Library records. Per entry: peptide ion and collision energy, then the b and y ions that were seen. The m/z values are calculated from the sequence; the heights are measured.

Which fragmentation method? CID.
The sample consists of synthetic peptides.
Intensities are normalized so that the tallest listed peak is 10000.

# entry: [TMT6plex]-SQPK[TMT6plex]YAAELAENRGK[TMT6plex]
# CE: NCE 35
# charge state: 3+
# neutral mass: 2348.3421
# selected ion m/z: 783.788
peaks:
317.202;667 [b1]
352.224;2444 [y4^2]
376.276;2222 [y1]
433.297;1777 [y2]
445.261;1777 [b2]
450.289;222 [b4^2]
508.806;4888 [y7^2]
531.821;1333 [b5^2]
567.340;1777 [b6^2]
573.327;222 [y8^2]
589.398;667 [y3]
602.858;1777 [b7^2]
608.846;444 [y9^2]
644.365;667 [y10^2]
667.379;4888 [b8^2]
703.441;1777 [y4]
723.922;2666 [b9^2]
725.896;1777 [y11^2]
759.440;2444 [b10^2]
823.961;1111 [b11^2]
832.484;667 [y5]
880.983;444 [b12^2]
899.571;444 [b4]
903.521;889 [y6]
904.525;1111 [y12^2]
953.052;10000 [y13^2]
959.033;1555 [b13^2]
987.544;667 [b14^2]
1016.605;1777 [y7]
1062.635;2444 [b5]
1133.672;444 [b6]
1145.648;1555 [y8]
1204.709;444 [b7]
1216.685;889 [y9]
1287.722;444 [y10]
1333.752;1555 [b8]
1446.836;222 [b9]
1450.785;222 [y11]
1517.873;222 [b10]
1646.915;889 [b11]

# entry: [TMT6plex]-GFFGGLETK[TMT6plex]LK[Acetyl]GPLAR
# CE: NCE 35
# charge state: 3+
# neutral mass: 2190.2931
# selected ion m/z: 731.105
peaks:
246.156;200 [y2]
287.192;700 [b1]
434.260;1500 [b2]
456.293;1200 [y4]
513.314;3799 [y5]
577.385;1100 [y8^2]
581.328;1300 [b3]
627.908;5601 [y9^2]
638.350;700 [b4]
683.420;2500 [y6]
692.430;1200 [y10^2]
695.371;1801 [b5]
698.405;5601 [b9^2]
748.972;300 [y11^2]
754.948;2600 [b10^2]
777.482;1000 [y12^2]
796.504;2000 [y7]
805.993;3101 [y13^2]
808.456;1700 [b6]
840.000;10000 [b11^2]
868.511;6001 [b12^2]
879.527;2300 [y14^2]
917.037;400 [b13^2]
937.498;3401 [b7]
953.062;2200 [y15^2]
973.579;4199 [b14^2]
1009.098;4900 [b15^2]
1038.546;500 [b8]
1153.762;300 [y8]
1254.810;400 [y9]
1383.852;200 [y10]
1508.888;100 [b10]
1610.979;100 [y13]

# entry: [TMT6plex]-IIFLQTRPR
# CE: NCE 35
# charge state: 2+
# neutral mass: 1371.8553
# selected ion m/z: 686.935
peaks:
272.172;1639 [y2]
343.254;2952 [b1]
385.735;164 [y6^2]
428.273;492 [y3]
456.338;2131 [b2]
459.269;328 [y7^2]
515.811;656 [y8^2]
529.320;656 [y4]
551.353;2788 [b7^2]
599.879;1803 [b8^2]
603.407;1803 [b3]
657.379;10000 [y5]
716.491;1476 [b4]
770.463;1476 [y6]
844.549;1968 [b5]
917.532;2131 [y7]
945.597;820 [b6]
1030.616;2622 [y8]
1101.698;2622 [b7]
1198.751;984 [b8]

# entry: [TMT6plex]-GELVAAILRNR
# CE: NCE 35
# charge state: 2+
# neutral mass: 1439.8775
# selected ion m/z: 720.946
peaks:
287.192;632 [b1]
289.162;632 [y2]
416.234;2527 [b2]
445.263;421 [y3]
456.791;105 [y8^2]
513.333;1263 [y9^2]
529.318;1895 [b3]
558.347;842 [y4]
576.869;2737 [b9^2]
577.854;737 [y10^2]
628.387;2842 [b4]
633.890;2527 [b10^2]
671.431;1578 [y5]
699.424;10000 [b5]
742.468;737 [y6]
770.461;2842 [b6]
813.505;1368 [y7]
883.545;2211 [b7]
912.574;737 [y8]
996.629;1053 [b8]
1025.658;1578 [y9]
1152.730;1053 [b9]
1154.700;211 [y10]
1266.773;2527 [b10]

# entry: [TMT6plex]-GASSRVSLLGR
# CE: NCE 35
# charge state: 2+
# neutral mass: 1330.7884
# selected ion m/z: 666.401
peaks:
287.192;408 [b1]
345.224;408 [y3]
358.229;408 [b2]
394.235;204 [b6^2]
444.275;204 [y8^2]
445.261;204 [b3]
458.309;408 [y4]
487.791;408 [y9^2]
494.293;408 [b8^2]
523.309;408 [y10^2]
532.293;612 [b4]
545.341;612 [y5]
550.835;1021 [b9^2]
579.346;2654 [b10^2]
644.409;10000 [y6]
688.394;816 [b5]
787.462;204 [b6]
800.510;204 [y7]
874.494;408 [b7]
887.542;408 [y8]
974.574;408 [y9]
987.578;408 [b8]
1100.662;612 [b9]
1157.684;2654 [b10]

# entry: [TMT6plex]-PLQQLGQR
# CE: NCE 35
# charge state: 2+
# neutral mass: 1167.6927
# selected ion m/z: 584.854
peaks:
175.119;1500 [y1]
301.174;100 [y5^2]
303.178;300 [y2]
327.223;900 [b1]
360.199;1899 [y3]
421.746;200 [y7^2]
440.307;5098 [b2]
473.283;2400 [y4]
568.366;6299 [b3]
601.342;2200 [y5]
696.424;9902 [b4]
729.400;3899 [y6]
809.508;10000 [b5]
842.484;2500 [y7]
866.530;4199 [b6]
994.588;7202 [b7]

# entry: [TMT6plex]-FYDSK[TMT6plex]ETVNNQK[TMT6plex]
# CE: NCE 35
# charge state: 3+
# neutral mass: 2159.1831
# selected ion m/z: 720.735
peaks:
376.276;1224 [y1]
377.239;1021 [b1]
504.334;919 [y2]
540.302;510 [b2]
550.313;919 [b5^2]
614.834;3469 [b6^2]
618.377;1327 [y3]
655.329;8979 [b3]
709.922;1327 [y8^2]
714.892;1837 [b8^2]
732.420;2245 [y4]
742.361;204 [b4]
753.438;10000 [y9^2]
771.914;1327 [b9^2]
810.951;919 [y10^2]
828.935;919 [b10^2]
831.489;919 [y5]
892.483;3367 [y11^2]
932.536;1327 [y6]
1061.579;408 [y7]
1099.619;408 [b5]
1228.661;204 [b6]
1428.777;102 [b8]

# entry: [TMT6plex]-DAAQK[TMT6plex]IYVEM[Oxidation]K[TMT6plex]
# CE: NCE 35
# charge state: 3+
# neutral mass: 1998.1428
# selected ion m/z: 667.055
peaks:
345.197;1899 [b1]
376.276;1100 [y1]
416.234;600 [b2]
487.271;2900 [b3]
523.311;1500 [y2]
543.340;10000 [b6^2]
615.330;1300 [b4]
624.871;8799 [b7^2]
652.354;2200 [y3]
674.405;3201 [b8^2]
692.917;700 [y7^2]
738.927;6899 [b9^2]
751.422;2000 [y4]
756.947;500 [y8^2]
792.465;1000 [y9^2]
812.444;1200 [b10^2]
827.984;2900 [y10^2]
914.485;2900 [y5]
972.588;200 [b5]
1027.570;600 [y6]
1085.672;300 [b6]
1248.735;100 [b7]
1347.804;200 [b8]